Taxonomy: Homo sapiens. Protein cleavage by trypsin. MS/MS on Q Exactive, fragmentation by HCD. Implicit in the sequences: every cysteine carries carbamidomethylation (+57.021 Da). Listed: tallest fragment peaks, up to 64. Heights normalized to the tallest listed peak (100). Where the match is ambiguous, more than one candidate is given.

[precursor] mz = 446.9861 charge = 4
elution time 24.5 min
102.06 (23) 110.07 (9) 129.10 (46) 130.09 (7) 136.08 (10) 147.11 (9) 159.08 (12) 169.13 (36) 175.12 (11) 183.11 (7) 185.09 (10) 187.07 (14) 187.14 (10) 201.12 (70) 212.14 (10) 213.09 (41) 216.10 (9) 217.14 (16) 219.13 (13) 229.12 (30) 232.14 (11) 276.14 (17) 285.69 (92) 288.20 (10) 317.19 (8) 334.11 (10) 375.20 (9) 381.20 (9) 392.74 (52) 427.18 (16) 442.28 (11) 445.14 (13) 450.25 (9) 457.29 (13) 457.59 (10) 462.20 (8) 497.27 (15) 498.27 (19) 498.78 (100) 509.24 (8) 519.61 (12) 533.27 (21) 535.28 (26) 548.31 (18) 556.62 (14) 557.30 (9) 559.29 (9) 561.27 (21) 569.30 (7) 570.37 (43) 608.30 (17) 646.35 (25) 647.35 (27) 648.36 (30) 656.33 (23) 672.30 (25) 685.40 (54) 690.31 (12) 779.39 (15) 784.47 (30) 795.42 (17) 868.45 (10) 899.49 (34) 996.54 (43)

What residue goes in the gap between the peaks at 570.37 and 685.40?
A difference of 115.03 is observed; it matches aspartate (D), residue mass 115.03.

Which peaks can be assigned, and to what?
147.11: y1 +K
457.29: y4 +RGP
570.37: y5 +I
285.69: y5(2+)
685.40: y6 +D
784.47: y7 +V
392.74: y7(2+)
899.49: y8 +D
450.25: y8(2+)
996.54: y9 +P
498.78: y9(2+)
548.31: y10(2+) +V
457.59: y12(3+) +M(+15.99)K
519.61: y14(3+) +GE
229.12: b2 +VE
690.31: b6
129.10: y1-H2O
130.09: y1-NH3
672.30: b6-H2O
201.12: a2
159.08: int EG-CO
185.09: int PD-CO
187.07: int EG
213.09: int PD
276.14: int M(+15.99)K
334.11: int GEM(+15.99)
375.20: int M(+15.99)KV
427.18: int PDVD
462.20: int GEM(+15.99)K
102.06: imm E

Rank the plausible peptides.
VEGEM(+15.99)KVPDVDIRGPK (0.99)

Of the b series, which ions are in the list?
b2 and b6.